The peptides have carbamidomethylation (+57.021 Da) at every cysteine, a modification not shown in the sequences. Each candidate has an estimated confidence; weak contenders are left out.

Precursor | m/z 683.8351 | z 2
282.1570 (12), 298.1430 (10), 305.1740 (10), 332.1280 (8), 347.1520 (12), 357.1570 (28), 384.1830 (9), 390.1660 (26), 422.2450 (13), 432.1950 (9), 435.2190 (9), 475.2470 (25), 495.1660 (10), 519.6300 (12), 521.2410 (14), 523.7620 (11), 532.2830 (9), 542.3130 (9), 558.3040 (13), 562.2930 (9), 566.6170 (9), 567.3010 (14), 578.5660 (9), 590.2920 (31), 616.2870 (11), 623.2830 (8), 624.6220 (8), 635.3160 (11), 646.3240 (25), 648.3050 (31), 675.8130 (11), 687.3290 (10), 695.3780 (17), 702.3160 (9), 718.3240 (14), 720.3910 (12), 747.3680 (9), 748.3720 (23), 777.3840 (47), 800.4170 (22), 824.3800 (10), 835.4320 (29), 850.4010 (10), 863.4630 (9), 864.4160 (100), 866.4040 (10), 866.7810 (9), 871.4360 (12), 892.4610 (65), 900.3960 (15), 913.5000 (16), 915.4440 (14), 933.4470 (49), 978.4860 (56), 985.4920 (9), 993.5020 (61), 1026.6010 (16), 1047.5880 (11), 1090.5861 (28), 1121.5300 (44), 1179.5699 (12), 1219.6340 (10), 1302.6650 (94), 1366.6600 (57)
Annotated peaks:
- y7, 777.3840
- y8, 864.4160
- y10, 1090.5861
- y11, 1219.6340
- b3, 390.1660
- b5, 590.2920
- y8-CH4SO, 800.4170
- y9-CH4SO, 913.5000
- p, 1366.6600
Top candidate: M[Oxidation]ELLSGAEM[Oxidation]VVR 90%
Calculated monoisotopic mass: 1365.6632 Da
Mass error: -5.5 ppm
Explained intensity: 25%
Bonds covered: 5 of 11
Precursor neutral mass: 1365.656 Da
Order not fixed by the main ion series: G6-R12

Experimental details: Proteolysis: trypsin. The data come from timsTOF Pro.